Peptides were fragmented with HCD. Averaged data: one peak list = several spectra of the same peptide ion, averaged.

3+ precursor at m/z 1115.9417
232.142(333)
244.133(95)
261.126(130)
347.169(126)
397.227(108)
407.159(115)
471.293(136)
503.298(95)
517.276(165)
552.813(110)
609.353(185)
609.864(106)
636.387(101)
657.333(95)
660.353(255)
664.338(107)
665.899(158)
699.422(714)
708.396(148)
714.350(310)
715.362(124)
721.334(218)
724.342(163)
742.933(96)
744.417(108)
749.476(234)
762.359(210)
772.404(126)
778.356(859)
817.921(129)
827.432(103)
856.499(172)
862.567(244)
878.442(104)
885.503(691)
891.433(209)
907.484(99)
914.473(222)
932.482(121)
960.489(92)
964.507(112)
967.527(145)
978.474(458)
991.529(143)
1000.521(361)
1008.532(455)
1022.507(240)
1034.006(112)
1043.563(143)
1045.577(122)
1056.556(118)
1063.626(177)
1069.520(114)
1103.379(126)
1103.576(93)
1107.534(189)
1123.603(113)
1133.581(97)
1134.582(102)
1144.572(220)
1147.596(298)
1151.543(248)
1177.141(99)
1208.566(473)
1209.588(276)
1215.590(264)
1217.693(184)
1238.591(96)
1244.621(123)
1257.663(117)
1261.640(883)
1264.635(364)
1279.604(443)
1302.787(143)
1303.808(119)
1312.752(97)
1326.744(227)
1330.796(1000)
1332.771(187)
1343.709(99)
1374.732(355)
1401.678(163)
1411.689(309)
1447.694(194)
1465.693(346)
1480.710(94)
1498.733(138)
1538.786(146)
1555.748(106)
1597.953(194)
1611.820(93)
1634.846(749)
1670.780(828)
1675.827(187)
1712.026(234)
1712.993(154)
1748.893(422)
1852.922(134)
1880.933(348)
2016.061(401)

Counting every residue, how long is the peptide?
31 residues.

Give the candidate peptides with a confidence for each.
HKGSILIISGGPGLPGINPYINFDWPVTNLR
Probability correct: 0.99

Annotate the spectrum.
| m/z | ion |
|---|---|
| 503.298 | y4+ |
| 699.422 | y6+ |
| 885.503 | y7+ |
| 1000.521 | y8+ |
| 1147.596 | y9+ |
| 1261.640 | y10+ |
| 1374.732 | y11+ |
| 1634.846 | y13+ |
| 817.921 | y13++ |
| 1748.893 | y14+ |
| 2016.061 | y17+ |
| 1008.532 | y17++ |
| 636.387 | b6+ |
| 749.476 | b7+ |
| 862.567 | b8+ |
| 1063.626 | b11+ |
| 1217.693 | b13+ |
| 609.353 | b13++ |
| 1330.796 | b14+ |
| 665.899 | b14++ |
| 742.933 | b16++ |
| 1597.953 | b17+ |
| 1712.026 | b18+ |
| 856.499 | b18++ |
| 1244.621 | y10-NH3+ |
| 1056.556 | y18-NH3++ |
| 1133.581 | y20-NH3++ |
| 1302.787 | a14+ |
| 609.864 | b13++ iso1 |
| 1303.808 | a14+ iso1 |

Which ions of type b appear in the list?
b6, b7, b8, b11, b13, b14, b16, b17 and b18.

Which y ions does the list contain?
y4, y6, y7, y8, y9, y10, y11, y13, y14 and y17.